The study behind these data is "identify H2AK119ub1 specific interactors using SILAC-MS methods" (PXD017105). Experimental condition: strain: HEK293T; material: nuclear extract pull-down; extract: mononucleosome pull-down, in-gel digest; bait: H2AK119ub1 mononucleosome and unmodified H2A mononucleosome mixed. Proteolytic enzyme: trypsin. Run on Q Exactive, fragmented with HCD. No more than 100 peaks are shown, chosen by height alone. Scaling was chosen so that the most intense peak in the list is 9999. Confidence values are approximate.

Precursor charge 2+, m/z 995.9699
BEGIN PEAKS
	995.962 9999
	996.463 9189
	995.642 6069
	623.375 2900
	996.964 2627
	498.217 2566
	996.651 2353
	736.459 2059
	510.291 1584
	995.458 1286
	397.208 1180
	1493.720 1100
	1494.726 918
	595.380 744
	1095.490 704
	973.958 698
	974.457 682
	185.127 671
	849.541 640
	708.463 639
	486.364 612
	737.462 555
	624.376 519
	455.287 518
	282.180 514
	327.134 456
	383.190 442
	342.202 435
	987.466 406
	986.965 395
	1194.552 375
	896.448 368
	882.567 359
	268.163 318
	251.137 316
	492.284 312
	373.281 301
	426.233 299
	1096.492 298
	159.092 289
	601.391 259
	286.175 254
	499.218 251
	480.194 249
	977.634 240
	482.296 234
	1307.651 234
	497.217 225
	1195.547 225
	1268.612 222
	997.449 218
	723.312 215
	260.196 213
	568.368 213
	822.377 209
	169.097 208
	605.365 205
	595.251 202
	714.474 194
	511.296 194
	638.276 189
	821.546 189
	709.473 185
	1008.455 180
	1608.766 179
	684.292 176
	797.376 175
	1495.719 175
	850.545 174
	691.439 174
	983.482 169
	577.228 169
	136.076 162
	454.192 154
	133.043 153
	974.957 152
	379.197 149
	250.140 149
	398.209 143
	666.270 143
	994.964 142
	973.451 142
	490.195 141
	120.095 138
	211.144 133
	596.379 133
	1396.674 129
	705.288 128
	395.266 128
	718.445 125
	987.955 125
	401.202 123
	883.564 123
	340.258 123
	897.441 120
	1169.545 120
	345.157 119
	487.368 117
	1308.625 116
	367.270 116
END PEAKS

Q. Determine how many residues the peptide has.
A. Length: 15 residues.

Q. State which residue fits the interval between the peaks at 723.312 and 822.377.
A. The gap is 99.065, which matches valine (V), residue mass 99.068.

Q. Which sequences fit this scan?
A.
1. TR(+10.01)DDWLVSWVQSYC(+57.02)R(+10.01): 0.99

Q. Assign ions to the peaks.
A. imm. C(cam) (133.043), imm. Y (136.076), imm. W (159.092), y1 (185.127), b2-NH3 (251.137), b2 (268.163), y2 (345.157), b3 (383.190), b4 (498.217), b4 isotope (499.218), y4 (595.251), b5 (684.292), y5-H2O (705.288), y5 (723.312), b6 (797.376), y6 (822.377), b7 (896.448), b8 (983.482), prec-H2O^2 (986.965), prec-H2O^2 isotope (987.466), prec^2 (995.962), prec^2 isotope (996.463), prec^2 2nd isotope (996.964), y7 (1008.455), y8 (1095.490), y8 isotope (1096.492), b9 (1169.545), y9 (1194.552), y9 isotope (1195.547), b10 (1268.612), y10 (1307.651), b11 (1396.674), y11 (1493.720), y11 isotope (1494.726), y11 2nd isotope (1495.719), y12 (1608.766)

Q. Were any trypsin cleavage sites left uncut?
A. No, none.